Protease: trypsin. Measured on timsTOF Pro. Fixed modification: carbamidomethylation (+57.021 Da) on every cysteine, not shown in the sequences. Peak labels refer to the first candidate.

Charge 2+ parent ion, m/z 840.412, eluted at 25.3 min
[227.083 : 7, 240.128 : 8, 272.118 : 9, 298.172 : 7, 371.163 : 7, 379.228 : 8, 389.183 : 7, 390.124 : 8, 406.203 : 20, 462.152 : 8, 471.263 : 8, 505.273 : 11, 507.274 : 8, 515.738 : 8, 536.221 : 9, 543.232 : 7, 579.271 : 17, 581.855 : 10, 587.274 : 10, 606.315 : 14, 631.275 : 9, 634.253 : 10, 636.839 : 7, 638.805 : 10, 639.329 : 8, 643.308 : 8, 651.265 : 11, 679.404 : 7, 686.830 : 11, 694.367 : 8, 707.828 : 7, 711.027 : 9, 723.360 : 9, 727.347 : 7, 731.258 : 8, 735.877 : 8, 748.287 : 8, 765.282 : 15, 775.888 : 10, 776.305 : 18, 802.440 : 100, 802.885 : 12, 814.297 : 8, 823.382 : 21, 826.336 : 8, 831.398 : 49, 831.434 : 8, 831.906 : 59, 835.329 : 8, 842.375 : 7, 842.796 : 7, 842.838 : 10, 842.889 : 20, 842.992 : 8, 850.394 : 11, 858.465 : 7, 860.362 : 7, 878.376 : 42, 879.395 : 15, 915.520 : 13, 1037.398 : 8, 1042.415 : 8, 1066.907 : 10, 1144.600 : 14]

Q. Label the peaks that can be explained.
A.
mz,ion
298.172,int(PVT)
389.183,y3-NH3
390.124,b3-H2O
406.203,y3
505.273,y4
536.221,b4
579.271,b10-H2O(2+)
606.315,y5
636.839,y11(2+)
694.367,y12(2+)
775.888,y13(2+)
802.440,y7
831.398,p-H2O(2+)
831.906,p-NH3(2+)
860.362,b7-H2O
878.376,b7
915.520,y8
1144.600,y10

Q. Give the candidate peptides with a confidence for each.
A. EYDKDNIPVTVMQK
ID confidence: 99%

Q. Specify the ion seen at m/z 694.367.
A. Ion: y12(2+). m/z: 694.367. Corresponds to the last 12 residues (DKDNIPVTVMQK), charge 2+.